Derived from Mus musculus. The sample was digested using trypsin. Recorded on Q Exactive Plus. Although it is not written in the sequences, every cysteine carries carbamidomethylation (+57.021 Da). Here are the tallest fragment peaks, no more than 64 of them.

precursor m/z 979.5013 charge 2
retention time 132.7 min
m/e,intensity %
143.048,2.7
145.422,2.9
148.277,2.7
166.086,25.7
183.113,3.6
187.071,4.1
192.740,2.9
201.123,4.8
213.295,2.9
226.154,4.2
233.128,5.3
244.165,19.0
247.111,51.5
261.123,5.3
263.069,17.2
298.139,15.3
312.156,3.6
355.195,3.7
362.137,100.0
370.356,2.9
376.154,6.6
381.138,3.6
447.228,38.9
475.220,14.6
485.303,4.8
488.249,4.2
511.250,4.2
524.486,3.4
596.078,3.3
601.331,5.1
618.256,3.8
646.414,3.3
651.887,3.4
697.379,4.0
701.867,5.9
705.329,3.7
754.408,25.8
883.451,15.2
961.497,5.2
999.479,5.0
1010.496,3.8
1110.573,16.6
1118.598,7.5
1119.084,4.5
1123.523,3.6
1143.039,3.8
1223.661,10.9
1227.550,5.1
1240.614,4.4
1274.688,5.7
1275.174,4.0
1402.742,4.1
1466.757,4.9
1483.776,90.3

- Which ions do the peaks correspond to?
  b2-CH4SO (183.113), int. EG (187.071), y2-H2O (226.154), int. PY-CO (233.128), y2 (244.165), b2 (247.111), int. PY (261.123), int. M(+15.99)D (263.069), b3-CH4SO (298.139), y3-NH3 (355.195), b3 (362.137), int. M(+15.99)DI (376.154), a4 (447.228), b4 (475.220), y4 (485.303), int. PYLN (488.249), int. PYLNL (601.331), y6 (697.379), y7 (754.408), y8 (883.451), y10 (1110.573), y11 (1223.661), y13-NH3 (1466.757), y13 (1483.776)

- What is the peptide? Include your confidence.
  VM(+15.99)DIPYLNLEGPDLQPK
ID confidence: 99%
Other candidates: none in contention